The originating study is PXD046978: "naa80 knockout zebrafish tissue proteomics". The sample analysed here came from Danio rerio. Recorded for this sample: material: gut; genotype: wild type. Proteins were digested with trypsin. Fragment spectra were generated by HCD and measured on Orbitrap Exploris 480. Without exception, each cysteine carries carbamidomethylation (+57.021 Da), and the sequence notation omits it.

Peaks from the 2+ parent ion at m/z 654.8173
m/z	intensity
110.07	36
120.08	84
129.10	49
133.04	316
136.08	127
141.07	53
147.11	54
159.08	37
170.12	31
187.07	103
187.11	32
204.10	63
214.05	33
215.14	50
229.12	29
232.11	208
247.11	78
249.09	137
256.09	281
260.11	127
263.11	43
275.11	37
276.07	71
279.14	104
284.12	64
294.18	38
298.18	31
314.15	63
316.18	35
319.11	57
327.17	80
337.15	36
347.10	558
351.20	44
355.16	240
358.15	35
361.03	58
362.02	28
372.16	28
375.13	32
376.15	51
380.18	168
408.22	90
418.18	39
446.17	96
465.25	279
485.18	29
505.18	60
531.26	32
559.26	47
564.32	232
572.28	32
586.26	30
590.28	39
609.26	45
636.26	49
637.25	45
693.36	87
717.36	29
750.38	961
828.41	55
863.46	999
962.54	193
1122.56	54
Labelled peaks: 863.46 y9; 750.38 y8; 347.10 b3; 133.04 imm C(cam); 465.25 y5; 564.32 y6; 232.11 internal CV-CO; 962.54 y10; 260.11 internal CV; 187.07 b2; 446.17 b4; 408.22 y4; 693.36 y7; 120.08 imm F; 276.07 internal DC; 319.11 a3; 1122.56 y11; 147.11 y1; 129.10 y1-H2O; 559.26 b5; 351.20 y3; 418.18 a4; 294.18 y2; 159.08 a2; 531.26 a5; 375.13 internal DCV; 229.12 internal EV
Interpretation: ADCVLGEVGGGFK, very high, 99%
PTMs: only the fixed ones
Calculated monoisotopic mass: 1307.6180 Da
Precursor mass error: +1.6 ppm
Cleavages seen: 11 of 12
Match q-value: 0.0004
Protein: Very long-chain specific acyl-CoA dehydrogenase, mitochondrial (acadvl, A0AB32TU96)
Protein positions: 324-336
Cleavage: one end was not made by the enzyme
Residues the ladder does not order: A1-D2